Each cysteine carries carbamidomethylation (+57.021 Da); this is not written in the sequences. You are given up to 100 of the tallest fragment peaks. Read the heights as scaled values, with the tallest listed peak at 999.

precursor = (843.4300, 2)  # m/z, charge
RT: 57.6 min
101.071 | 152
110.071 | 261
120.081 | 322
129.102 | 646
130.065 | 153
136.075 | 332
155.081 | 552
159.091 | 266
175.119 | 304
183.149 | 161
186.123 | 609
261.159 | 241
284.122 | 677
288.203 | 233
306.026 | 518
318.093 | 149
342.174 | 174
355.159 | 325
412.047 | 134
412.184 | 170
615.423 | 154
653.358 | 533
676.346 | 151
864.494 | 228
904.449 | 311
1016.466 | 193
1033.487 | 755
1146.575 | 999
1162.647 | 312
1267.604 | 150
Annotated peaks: y1 at 175.119, y2 at 288.203, y5 at 676.346, y7 at 904.449, y8 at 1033.487, y9 at 1146.575, b2 at 155.081, b3 at 284.122, b4 at 355.159, b5 at 412.184, b7 at 653.358, y8-NH3 at 1016.466, GK internal at 186.123, imm. Q at 101.071
Proposed peptide: (+26)-AGEAGKLEEVMQELR
P(correct): 0.90
Modifications: an acetaldehyde adduct on the N-terminus
Calculated monoisotopic mass: 1684.8454 Da
Mass error: +0.0 ppm
Share of listed intensity explained: 59%
Bonds covered: 10 of 14
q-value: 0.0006
Protein: Coronin-1B (CORO1B, Q9BR76)
Location: 447-461

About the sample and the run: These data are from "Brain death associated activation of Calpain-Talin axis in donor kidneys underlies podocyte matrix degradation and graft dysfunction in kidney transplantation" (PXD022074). Organism(s): Homo sapiens. Conditions of this sample: run type: fraction series; material: kidney cortex biopsy, pooled; fraction: gel slice 13. The digesting enzyme was trypsin. Instrument: Q Exactive HF.